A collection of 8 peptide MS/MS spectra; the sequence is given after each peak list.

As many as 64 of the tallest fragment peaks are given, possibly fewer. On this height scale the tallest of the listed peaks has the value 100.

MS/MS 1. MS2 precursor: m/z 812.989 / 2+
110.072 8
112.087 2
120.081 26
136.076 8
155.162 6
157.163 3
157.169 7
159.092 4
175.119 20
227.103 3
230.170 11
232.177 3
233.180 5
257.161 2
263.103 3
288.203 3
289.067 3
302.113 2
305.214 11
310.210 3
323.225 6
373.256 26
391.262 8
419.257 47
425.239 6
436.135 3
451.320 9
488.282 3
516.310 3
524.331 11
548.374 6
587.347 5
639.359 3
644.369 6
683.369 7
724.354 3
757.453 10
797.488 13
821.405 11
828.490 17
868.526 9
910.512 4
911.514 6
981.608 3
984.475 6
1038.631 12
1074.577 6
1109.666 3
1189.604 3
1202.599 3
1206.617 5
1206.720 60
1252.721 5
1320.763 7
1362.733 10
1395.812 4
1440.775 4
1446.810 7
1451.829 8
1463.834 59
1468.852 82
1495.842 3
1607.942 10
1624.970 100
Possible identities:
- (tmtpro)-NPAGLAPVIDVVR (confident)
Mods: a TMTpro tag on the N-terminus | Chemical formula: C67[13C]7H126N18[15N]2O20 | Calculated mass: 1623.9633 Da | Protein: Large ribosomal subunit protein uL15 (RPL27A, A0A9F2Q2V8) | Position in protein: 93-105 | Organism: Python bivittatus | Order taken from the database: P7-I9
Peak labels:
m/z 175.12: y1
m/z 373.26: y3
m/z 488.28: y4
m/z 797.49: y7
m/z 868.53: y8
m/z 981.61: y9
m/z 1038.63: y10
m/z 1109.67: y11
m/z 1206.72: y12
m/z 419.26: b1
m/z 516.31: b2
m/z 587.35: b3
m/z 644.37: b4
m/z 757.45: b5
m/z 828.49: b6
m/z 1252.72: b10
m/z 257.16: y2-NH3
m/z 391.26: a1
m/z 1624.97: p
m/z 310.21: int. PVI
m/z 425.24: int. PVID
m/z 112.09: imm R-NH3
m/z 305.21: intact tag

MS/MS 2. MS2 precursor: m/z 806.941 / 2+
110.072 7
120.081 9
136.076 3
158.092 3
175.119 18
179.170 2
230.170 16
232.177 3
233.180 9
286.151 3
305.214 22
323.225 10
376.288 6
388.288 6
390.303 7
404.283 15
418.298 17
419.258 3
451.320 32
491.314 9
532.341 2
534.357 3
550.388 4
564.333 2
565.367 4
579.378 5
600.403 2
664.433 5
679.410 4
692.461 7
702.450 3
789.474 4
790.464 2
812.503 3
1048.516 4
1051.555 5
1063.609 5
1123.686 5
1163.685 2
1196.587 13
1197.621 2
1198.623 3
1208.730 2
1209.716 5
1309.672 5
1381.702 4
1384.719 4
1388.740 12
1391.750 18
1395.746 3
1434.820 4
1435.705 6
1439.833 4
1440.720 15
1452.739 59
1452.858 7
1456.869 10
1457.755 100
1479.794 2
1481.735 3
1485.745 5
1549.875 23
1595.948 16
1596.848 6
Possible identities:
- (tmtpro)-LFNEQNFLQR (probable)
Mods: a TMTpro tag on the N-terminus | Chemical formula: C67[13C]7H114N18[15N]2O20 | Calculated mass: 1611.8694 Da | Protein: Inactive serine/threonine-protein kinase VRK3 isoform X1 (VRK3, A0A9F2R6F6) | Position in protein: 172-181 | Organism: Python bivittatus | Order taken from the database: E4-F7, L8-Q9
Peak labels:
m/z 175.12: y1
m/z 1048.52: y8
m/z 418.30: b1
m/z 565.37: b2
m/z 679.41: b3
m/z 1197.62: b7
m/z 158.09: y1-NH3
m/z 286.15: y2-NH3
m/z 390.30: a1
m/z 120.08: imm F
m/z 305.21: intact tag
m/z 1198.62: b7 isotope

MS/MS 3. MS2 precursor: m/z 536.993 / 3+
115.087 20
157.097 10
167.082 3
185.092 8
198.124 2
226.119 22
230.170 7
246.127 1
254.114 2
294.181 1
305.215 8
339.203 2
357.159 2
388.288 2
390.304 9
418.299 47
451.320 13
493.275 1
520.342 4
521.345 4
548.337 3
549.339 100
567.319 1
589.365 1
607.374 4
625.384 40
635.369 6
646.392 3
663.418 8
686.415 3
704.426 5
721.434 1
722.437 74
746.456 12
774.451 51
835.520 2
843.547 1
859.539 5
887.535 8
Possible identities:
- (tmtpro)-IMPQLPSSK(tmtpro) (confident)
Mods: a TMTpro tag on the N-terminus and a TMTpro tag on K9 | Chemical formula: C60[13C]14H127N13[15N]4O19S | Calculated mass: 1607.9566 Da | Order taken from the database: none
Peak labels:
m/z 451.32: y1
m/z 625.38: y3
m/z 722.44: y4
m/z 835.52: y5
m/z 418.30: b1
m/z 549.34: b2
m/z 646.39: b3
m/z 774.45: b4
m/z 887.54: b5
m/z 520.34: y2-H2O
m/z 607.37: y3-H2O
m/z 704.43: y4-H2O
m/z 390.30: a1
m/z 521.35: a2
m/z 746.46: a4
m/z 859.54: a5
m/z 157.10: int. PS-CO
m/z 167.08: int. PS-H2O
m/z 185.09: int. PS
m/z 198.12: int. PQ-CO
m/z 226.12: int. PQ
m/z 339.20: int. PQL
m/z 357.16: int. MPQ
m/z 305.22: intact tag

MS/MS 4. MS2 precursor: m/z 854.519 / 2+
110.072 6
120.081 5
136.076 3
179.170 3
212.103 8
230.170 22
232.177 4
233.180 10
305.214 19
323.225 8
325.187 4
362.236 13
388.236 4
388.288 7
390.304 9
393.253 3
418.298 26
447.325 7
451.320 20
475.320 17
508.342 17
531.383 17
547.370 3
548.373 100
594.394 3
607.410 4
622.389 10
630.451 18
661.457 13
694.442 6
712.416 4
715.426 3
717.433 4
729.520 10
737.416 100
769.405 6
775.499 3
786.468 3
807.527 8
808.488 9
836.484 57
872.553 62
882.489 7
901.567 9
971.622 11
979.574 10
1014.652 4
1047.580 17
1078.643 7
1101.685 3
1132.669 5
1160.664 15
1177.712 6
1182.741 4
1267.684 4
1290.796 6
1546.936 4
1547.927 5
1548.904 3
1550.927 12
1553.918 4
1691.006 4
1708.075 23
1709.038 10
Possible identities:
- (tmtpro)-GLFDVPNLPK(tmtpro) (confident)
Mods: a TMTpro tag on the N-terminus and a TMTpro tag on K10 | Chemical formula: C68[13C]14H132N14[15N]4O20 | Calculated mass: 1707.0216 Da | Protein: Papilin (PAPLN, A0A9F2QUW0) | Position in protein: 188-197 | Organism: Python bivittatus | Order taken from the database: none
Peak labels:
m/z 451.32: y1
m/z 548.37: y2
m/z 661.46: y3
m/z 775.50: y4
m/z 872.55: y5
m/z 971.62: y6
m/z 362.24: b1
m/z 475.32: b2
m/z 622.39: b3
m/z 737.42: b4
m/z 836.48: b5
m/z 1047.58: b7
m/z 1160.66: b8
m/z 447.33: a2
m/z 594.39: a3
m/z 808.49: a5
m/z 1132.67: a8
m/z 212.10: int. PN
m/z 325.19: int. PNL
m/z 120.08: imm F
m/z 305.21: intact tag

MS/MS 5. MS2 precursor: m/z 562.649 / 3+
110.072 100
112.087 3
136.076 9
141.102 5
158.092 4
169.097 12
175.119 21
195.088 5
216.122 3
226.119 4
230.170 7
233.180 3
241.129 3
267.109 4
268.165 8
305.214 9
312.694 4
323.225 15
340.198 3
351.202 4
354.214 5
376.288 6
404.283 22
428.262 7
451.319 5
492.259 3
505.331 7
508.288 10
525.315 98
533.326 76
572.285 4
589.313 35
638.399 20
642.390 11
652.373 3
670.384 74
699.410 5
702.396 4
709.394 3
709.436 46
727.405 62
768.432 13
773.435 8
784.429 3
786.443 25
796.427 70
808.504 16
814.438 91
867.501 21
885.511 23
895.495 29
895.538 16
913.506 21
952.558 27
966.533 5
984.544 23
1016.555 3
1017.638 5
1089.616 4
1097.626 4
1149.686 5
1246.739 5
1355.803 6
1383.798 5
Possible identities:
- (tmtpro)-VEHGSVALPAVM(ox)R (confident)
Mods: a TMTpro tag on the N-terminus and oxidation on M12 | Chemical formula: C67[13C]7H125N19[15N]2O21S | Calculated mass: 1684.9255 Da | Protein: Talin-2 isoform X1 (TLN2, A0A9F2NHH7) | Position in protein: 445-457 | Organism: Python bivittatus | Order taken from the database: A10-M12
Peak labels:
m/z 175.12: y1
m/z 492.26: y4
m/z 589.31: y5
m/z 702.40: y6
m/z 773.44: y7
m/z 1016.56: y10
m/z 404.28: b1
m/z 533.33: b2
m/z 670.38: b3
m/z 727.41: b4
m/z 814.44: b5
m/z 913.51: b6
m/z 984.54: b7
m/z 1097.63: b8
m/z 158.09: y1-NH3
m/z 428.26: y4-CH4SO
m/z 525.32: y5-CH4SO
m/z 572.29: y5-NH3
m/z 638.40: y6-CH4SO
m/z 709.44: y7-CH4SO
m/z 808.50: y8-CH4SO
m/z 895.54: y9-CH4SO
m/z 952.56: y10-CH4SO
m/z 1089.62: y11-CH4SO
m/z 652.37: b3-H2O
m/z 709.39: b4-H2O
m/z 796.43: b5-H2O
m/z 895.50: b6-H2O
m/z 966.53: b7-H2O
m/z 376.29: a1
m/z 505.33: a2
m/z 642.39: a3
m/z 699.41: a4
m/z 786.44: a5
m/z 885.51: a6
m/z 141.10: int. PA-CO
m/z 169.10: int. PA
m/z 195.09: int. HG
m/z 267.11: int. EH
m/z 268.17: int. PAV
m/z 110.07: imm H
m/z 112.09: imm R-NH3
m/z 305.21: intact tag

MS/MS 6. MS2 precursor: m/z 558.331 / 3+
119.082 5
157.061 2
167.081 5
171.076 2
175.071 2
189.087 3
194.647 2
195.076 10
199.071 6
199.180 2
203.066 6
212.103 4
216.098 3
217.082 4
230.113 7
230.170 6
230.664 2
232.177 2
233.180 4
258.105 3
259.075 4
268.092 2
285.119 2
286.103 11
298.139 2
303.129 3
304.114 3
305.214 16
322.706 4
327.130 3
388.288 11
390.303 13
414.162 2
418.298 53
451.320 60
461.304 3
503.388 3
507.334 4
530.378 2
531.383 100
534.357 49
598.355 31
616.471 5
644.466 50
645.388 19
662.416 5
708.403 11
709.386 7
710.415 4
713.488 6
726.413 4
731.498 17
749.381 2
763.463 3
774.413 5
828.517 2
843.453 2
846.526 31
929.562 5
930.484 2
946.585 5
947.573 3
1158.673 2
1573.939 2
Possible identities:
- (tmtpro)-ILISDTQM(ox)K(tmtpro) (confident)
Mods: a TMTpro tag on the N-terminus, oxidation on M8 and a TMTpro tag on K9 | Chemical formula: C61[13C]14H131N13[15N]4O22S | Calculated mass: 1671.9726 Da | Protein: Titin (TTN, A0A9F5I8Y1) | Position in protein: 24932-24940 | Organism: Python bivittatus | Order taken from the database: none
Peak labels:
m/z 451.32: y1
m/z 598.36: y2
m/z 726.41: y3
m/z 418.30: b1
m/z 531.38: b2
m/z 644.47: b3
m/z 731.50: b4
m/z 846.53: b5
m/z 947.57: b6
m/z 534.36: y2-CH4SO
m/z 662.42: y3-CH4SO
m/z 708.40: y3-H2O
m/z 709.39: y3-NH3
m/z 763.46: y4-CH4SO
m/z 713.49: b4-H2O
m/z 828.52: b5-H2O
m/z 929.56: b6-H2O
m/z 1158.67: b8-CH4SO
m/z 390.30: a1
m/z 503.39: a2
m/z 616.47: a3
m/z 175.07: int. SD-CO
m/z 189.09: int. DT-CO
m/z 199.07: int. DT-H2O
m/z 203.07: int. SD
m/z 212.10: int. TQ-H2O
m/z 217.08: int. DT
m/z 230.11: int. TQ
m/z 286.10: int. SDT-H2O
m/z 304.11: int. SDT
m/z 305.21: intact tag

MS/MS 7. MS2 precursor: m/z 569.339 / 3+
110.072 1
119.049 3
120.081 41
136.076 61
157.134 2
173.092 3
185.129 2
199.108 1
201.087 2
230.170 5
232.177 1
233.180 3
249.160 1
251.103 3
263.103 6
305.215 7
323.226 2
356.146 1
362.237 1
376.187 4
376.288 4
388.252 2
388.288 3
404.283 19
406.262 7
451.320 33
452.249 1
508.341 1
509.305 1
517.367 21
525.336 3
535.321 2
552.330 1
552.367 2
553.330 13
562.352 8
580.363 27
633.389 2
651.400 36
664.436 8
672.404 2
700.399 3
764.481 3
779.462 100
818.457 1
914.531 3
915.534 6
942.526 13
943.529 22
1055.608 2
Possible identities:
- (tmtpro)-VLFDYLAEK(tmtpro) (confident)
Mods: a TMTpro tag on the N-terminus and a TMTpro tag on K9 | Chemical formula: C69[13C]14H130N12[15N]4O21 | Calculated mass: 1704.9948 Da | Protein: Eukaryotic translation initiation factor 3 subunit E (EIF3E, A0A9F2N8Q8) | Position in protein: 112-120 | Organism: Python bivittatus | Order taken from the database: none
Peak labels:
m/z 451.32: y1
m/z 580.36: y2
m/z 651.40: y3
m/z 764.48: y4
m/z 404.28: b1
m/z 517.37: b2
m/z 664.44: b3
m/z 779.46: b4
m/z 942.53: b5
m/z 1055.61: b6
m/z 562.35: y2-H2O
m/z 633.39: y3-H2O
m/z 376.29: a1
m/z 914.53: a5
m/z 157.13: int. LA-CO
m/z 173.09: int. AE-CO
m/z 185.13: int. LA
m/z 201.09: int. AE
m/z 263.10: int. FD
m/z 376.19: int. LFD
m/z 120.08: imm F
m/z 136.08: imm Y
m/z 305.22: intact tag

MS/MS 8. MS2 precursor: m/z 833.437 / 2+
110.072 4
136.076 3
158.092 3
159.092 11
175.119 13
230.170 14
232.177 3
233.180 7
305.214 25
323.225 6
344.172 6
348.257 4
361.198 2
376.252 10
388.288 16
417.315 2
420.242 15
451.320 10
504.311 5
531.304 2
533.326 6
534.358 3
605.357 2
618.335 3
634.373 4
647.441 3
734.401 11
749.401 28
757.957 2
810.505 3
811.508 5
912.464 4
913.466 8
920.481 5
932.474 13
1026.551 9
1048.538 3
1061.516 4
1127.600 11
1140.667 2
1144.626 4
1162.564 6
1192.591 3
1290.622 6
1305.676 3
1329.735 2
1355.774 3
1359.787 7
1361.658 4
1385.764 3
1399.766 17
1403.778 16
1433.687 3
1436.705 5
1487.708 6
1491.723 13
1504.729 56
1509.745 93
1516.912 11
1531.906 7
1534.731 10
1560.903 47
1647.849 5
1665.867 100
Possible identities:
- (tmtpro)-AQTEWQSGLWR (confident)
Mods: a TMTpro tag on the N-terminus | Chemical formula: C69[13C]7H113N19[15N]2O21 | Calculated mass: 1664.8595 Da | Protein: Secretory carrier-associated membrane protein (SCAMP4, A0A9F5MYZ3) | Position in protein: 186-196 | Organism: Python bivittatus | Order taken from the database: none
Peak labels:
m/z 175.12: y1
m/z 361.20: y2
m/z 531.30: y4
m/z 618.34: y5
m/z 932.47: y7
m/z 1061.52: y8
m/z 1162.56: y9
m/z 1290.62: y10
m/z 376.25: b1
m/z 504.31: b2
m/z 605.36: b3
m/z 734.40: b4
m/z 920.48: b5
m/z 1048.54: b6
m/z 1192.59: b8
m/z 1305.68: b9
m/z 158.09: y1-NH3
m/z 344.17: y2-NH3
m/z 348.26: a1
m/z 1665.87: p
m/z 159.09: imm W
m/z 305.21: intact tag

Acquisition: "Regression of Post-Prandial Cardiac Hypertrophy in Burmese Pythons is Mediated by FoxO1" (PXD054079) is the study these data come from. Sample from Python bivittatus. Proteins were digested with trypsin. Recorded on Q Exactive HF-X. The software merged each recognised isotope cluster into one peak at charge 1.